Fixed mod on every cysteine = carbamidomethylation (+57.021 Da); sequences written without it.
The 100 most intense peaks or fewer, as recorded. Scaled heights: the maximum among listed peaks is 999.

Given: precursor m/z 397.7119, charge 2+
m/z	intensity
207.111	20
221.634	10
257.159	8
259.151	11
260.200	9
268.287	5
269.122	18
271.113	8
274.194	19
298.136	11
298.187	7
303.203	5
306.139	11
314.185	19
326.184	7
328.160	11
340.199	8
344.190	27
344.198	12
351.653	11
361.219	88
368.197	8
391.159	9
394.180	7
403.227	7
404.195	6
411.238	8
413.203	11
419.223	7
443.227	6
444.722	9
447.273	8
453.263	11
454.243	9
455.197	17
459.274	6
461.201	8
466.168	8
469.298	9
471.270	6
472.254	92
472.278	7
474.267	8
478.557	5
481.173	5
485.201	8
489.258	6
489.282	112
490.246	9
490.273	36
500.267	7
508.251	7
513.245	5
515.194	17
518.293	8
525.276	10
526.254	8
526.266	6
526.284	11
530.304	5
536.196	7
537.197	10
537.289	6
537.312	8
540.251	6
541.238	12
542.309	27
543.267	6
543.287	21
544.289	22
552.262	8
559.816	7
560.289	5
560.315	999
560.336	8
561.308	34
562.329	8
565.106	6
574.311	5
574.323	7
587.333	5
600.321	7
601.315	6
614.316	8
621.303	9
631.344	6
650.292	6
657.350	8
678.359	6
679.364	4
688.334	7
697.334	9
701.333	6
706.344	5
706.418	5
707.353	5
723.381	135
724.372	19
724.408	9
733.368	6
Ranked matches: {"AYAQSVR": 0.99}
Precursor mass error: +1.3 ppm; Explained intensity: 66%; Bond coverage: 4 of 6; Precursor neutral mass: 793.409 Da
Identified fragments: 207.111: a2, 257.159: y2-NH3, 306.139: b3, 344.190: y3-NH3, 361.219: y3, 471.270: y4-H2O, 472.254: y4-NH3, 489.282: y4, 542.309: y5-H2O, 543.287: y5-NH3, 560.315: y5, 706.344: y6-NH3, 723.381: y6

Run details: The sample material stems from Chryseobacterium nematophagum. Proteolysis: trypsin. For these measurements the instrument was timsTOF HT.